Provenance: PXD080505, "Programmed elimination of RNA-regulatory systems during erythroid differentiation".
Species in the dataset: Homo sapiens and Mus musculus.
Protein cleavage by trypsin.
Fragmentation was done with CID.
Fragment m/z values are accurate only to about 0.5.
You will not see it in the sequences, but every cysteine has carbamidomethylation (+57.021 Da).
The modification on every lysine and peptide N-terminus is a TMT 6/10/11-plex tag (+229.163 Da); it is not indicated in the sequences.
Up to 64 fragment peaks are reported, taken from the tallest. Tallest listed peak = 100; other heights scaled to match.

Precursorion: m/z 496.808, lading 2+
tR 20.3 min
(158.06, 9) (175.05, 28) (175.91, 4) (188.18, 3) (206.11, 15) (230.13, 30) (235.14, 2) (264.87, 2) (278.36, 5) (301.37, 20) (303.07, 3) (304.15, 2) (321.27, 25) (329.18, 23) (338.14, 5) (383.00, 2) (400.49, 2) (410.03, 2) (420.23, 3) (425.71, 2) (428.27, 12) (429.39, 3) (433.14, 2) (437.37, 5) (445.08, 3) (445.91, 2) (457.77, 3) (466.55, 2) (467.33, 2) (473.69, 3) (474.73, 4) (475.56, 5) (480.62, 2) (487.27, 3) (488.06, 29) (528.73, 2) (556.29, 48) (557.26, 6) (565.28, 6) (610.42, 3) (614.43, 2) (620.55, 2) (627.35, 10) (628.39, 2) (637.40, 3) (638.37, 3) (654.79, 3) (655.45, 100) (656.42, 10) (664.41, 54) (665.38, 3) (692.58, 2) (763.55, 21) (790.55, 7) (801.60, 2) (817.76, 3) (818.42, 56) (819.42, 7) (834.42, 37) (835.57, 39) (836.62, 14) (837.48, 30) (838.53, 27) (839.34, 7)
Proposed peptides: {"VVGAVYR": 0.98}
Modifications: only the fixed ones | Elemental formula: C43[13C]4H78N11[15N]O11 | Calculated monoisotopic mass: 991.6018 Da | Explained intensity: 54% | Bonds covered: 5 of 6 | Protein's organism: Mus musculus | Measured neutral mass: 991.601 Da | Specificity: one end was not made by the enzyme
Peak annotations:
655.45,b5
818.42,b6
664.41,y6
556.29,b4
488.06,prec-18(2+)
175.05,y1
329.18,b1
428.27,b2
627.35,a5
656.42,b5+i
158.06,y1-17
819.42,b6+i
565.28,y5
557.26,b4+i
338.14,y2
665.38,y6+i
637.40,b5-18
420.23,y3-17
429.39,b2+i